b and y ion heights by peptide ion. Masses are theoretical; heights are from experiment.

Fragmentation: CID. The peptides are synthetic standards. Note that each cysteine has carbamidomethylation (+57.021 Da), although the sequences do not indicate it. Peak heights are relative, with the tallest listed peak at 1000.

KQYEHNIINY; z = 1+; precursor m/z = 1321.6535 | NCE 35
549.267; 20 <b(4)>,
686.326; 210 <b(5)>,
773.394; 200 <y(6)>,
800.369; 170 <b(6)>,
902.437; 40 <y(7)>,
913.453; 680 <b(7)>,
1026.537; 1000 <b(8)>,
1065.500; 120 <y(8)>,
1140.580; 750 <b(9)>,
1193.559; 70 <y(9)>

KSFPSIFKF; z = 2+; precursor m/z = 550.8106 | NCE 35
166.086; 60 <y(1)>,
216.134; 60 <b(2)>,
277.670; 70 <y(4)(2+)>,
294.181; 220 <y(2)>,
363.203; 120 <b(3)>,
369.713; 40 <y(6)(2+)>,
441.250; 200 <y(3)>,
443.247; 70 <y(7)(2+)>,
460.255; 40 <b(4)>,
468.271; 60 <b(8)(2+)>,
554.334; 20 <y(4)>,
641.366; 70 <y(5)>,
660.372; 420 <b(6)>,
738.419; 600 <y(6)>,
807.440; 1000 <b(7)>,
885.487; 320 <y(7)>,
935.535; 290 <b(8)>,
972.519; 850 <y(8)>

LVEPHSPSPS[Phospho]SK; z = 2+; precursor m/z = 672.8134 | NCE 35
213.160; 60 <b(2)>,
234.145; 20 <y(2)>,
332.177; 20 <b(6)(2+)>,
341.644; 20 <y(6)(2+)>,
342.202; 100 <b(3)>,
401.143; 30 <y(3)>,
424.219; 20 <b(8)(2+)>,
439.255; 10 <b(4)>,
453.689; 210 <y(8)(2+)>,
498.196; 90 <y(4)>,
502.216; 150 <y(9)(2+)>,
556.245; 30 <b(10)(2+)>,
566.737; 50 <y(10)(2+)>,
576.314; 70 <b(5)>,
585.228; 40 <y(5)>,
599.761; 30 <b(11)(2+)>,
616.271; 70 <y(11)(2+)>,
663.346; 1000 <b(6)>,
682.281; 40 <y(6)>,
769.313; 80 <y(7)>,
847.431; 130 <b(8)>,
906.372; 90 <y(8)>,
944.484; 10 <b(9)>,
1003.424; 240 <y(9)>,
1132.467; 10 <y(10)>

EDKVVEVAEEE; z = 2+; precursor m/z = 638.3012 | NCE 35
245.077; 57 <b(2)>,
277.103; 264 <y(2)>,
373.172; 57 <b(3)>,
406.146; 132 <y(3)>,
435.732; 38 <b(8)(2+)>,
472.240; 113 <b(4)>,
477.183; 962 <y(4)>,
500.253; 76 <b(9)(2+)>,
516.266; 38 <y(9)(2+)>,
564.775; 585 <b(10)(2+)>,
571.309; 377 <b(5)>,
573.780; 94 <y(10)(2+)>,
576.251; 358 <y(5)>,
700.351; 245 <b(6)>,
705.294; 547 <y(6)>,
799.420; 1000 <b(7)>,
804.362; 151 <y(7)>,
870.457; 358 <b(8)>,
903.431; 57 <y(8)>,
999.499; 490 <b(9)>,
1031.526; 76 <y(9)>,
1128.542; 226 <b(10)>

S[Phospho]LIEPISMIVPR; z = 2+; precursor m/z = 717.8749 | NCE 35
272.172; 320 <y(2)>,
281.090; 30 <b(2)>,
371.240; 290 <y(3)>,
394.174; 410 <b(3)>,
456.770; 60 <y(8)(2+)>,
484.324; 90 <y(4)>,
521.292; 40 <y(9)(2+)>,
523.216; 220 <b(4)>,
577.834; 100 <y(10)(2+)>,
615.365; 170 <y(5)>,
620.269; 90 <b(5)>,
634.376; 20 <y(11)(2+)>,
702.397; 270 <y(6)>,
733.353; 20 <b(6)>,
815.481; 30 <y(7)>,
820.385; 20 <b(7)>,
912.534; 1000 <y(8)>,
951.426; 20 <b(8)>,
1041.576; 670 <y(9)>,
1064.510; 120 <b(9)>,
1154.660; 30 <y(10)>,
1163.578; 210 <b(10)>

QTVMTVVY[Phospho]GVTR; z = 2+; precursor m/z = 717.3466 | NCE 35
230.114; 30 <b(2)>,
276.167; 100 <y(2)>,
329.182; 60 <b(3)>,
375.235; 50 <y(3)>,
387.681; 40 <y(6)(2+)>,
432.257; 340 <y(4)>,
437.215; 20 <y(7)(2+)>,
460.222; 50 <b(4)>,
487.739; 20 <y(8)(2+)>,
553.259; 210 <y(9)(2+)>,
561.270; 70 <b(5)>,
602.793; 70 <y(10)(2+)>,
653.317; 90 <y(11)(2+)>,
660.339; 110 <b(6)>,
675.286; 650 <y(5)>,
759.407; 60 <b(7)>,
774.355; 1000 <y(6)>,
873.423; 540 <y(7)>,
974.471; 530 <y(8)>,
1002.437; 80 <b(8)>,
1059.458; 30 <b(9)>,
1105.511; 370 <y(9)>,
1158.526; 50 <b(10)>,
1204.580; 140 <y(10)>,
1259.574; 50 <b(11)>,
1305.627; 20 <y(11)>

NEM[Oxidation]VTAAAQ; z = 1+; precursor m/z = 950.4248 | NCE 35
360.188; 10 <y(4)>,
391.128; 70 <b(3)>,
461.235; 80 <y(5)>,
490.197; 20 <b(4)>,
560.304; 20 <y(6)>,
591.244; 130 <b(5)>,
662.281; 190 <b(6)>,
707.339; 70 <y(7)>,
733.319; 670 <b(7)>,
804.356; 1000 <b(8)>,
836.382; 40 <y(8)>

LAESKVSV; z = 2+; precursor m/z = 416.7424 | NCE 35
185.128; 410 <b(2)>,
205.118; 50 <y(2)>,
304.187; 20 <y(3)>,
314.171; 90 <b(3)>,
324.682; 20 <y(6)(2+)>,
358.203; 40 <b(7)(2+)>,
360.200; 20 <y(7)(2+)>,
401.203; 30 <b(4)>,
432.282; 40 <y(4)>,
519.314; 210 <y(5)>,
529.298; 30 <b(5)>,
628.366; 70 <b(6)>,
648.356; 1000 <y(6)>,
715.398; 70 <b(7)>,
719.393; 130 <y(7)>

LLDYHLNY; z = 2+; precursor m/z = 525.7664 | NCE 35
182.081; 70 <y(1)>,
227.175; 260 <b(2)>,
296.124; 40 <y(2)>,
342.202; 60 <b(3)>,
355.169; 20 <y(5)(2+)>,
378.208; 10 <b(6)(2+)>,
409.208; 40 <y(3)>,
412.682; 40 <y(6)(2+)>,
435.229; 100 <b(7)(2+)>,
469.224; 100 <y(7)(2+)>,
505.266; 20 <b(4)>,
546.267; 30 <y(4)>,
642.325; 40 <b(5)>,
709.330; 90 <y(5)>,
755.409; 60 <b(6)>,
824.357; 1000 <y(6)>,
869.452; 220 <b(7)>,
937.441; 70 <y(7)>

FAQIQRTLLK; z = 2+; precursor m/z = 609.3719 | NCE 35
219.113; 50 <b(2)>,
260.197; 170 <y(2)>,
347.171; 180 <b(3)>,
372.711; 30 <b(6)(2+)>,
373.281; 50 <y(3)>,
379.748; 20 <y(6)(2+)>,
423.235; 70 <b(7)(2+)>,
436.290; 50 <y(7)(2+)>,
460.255; 70 <b(4)>,
474.329; 100 <y(4)>,
479.777; 90 <b(8)(2+)>,
500.319; 510 <y(8)(2+)>,
535.838; 240 <y(9)(2+)>,
536.319; 210 <b(9)(2+)>,
588.314; 110 <b(5)>,
630.430; 250 <y(5)>,
744.415; 180 <b(6)>,
758.488; 390 <y(6)>,
845.463; 210 <b(7)>,
871.572; 400 <y(7)>,
958.547; 660 <b(8)>,
999.631; 130 <y(8)>,
1070.668; 220 <y(9)>,
1071.631; 1000 <b(9)>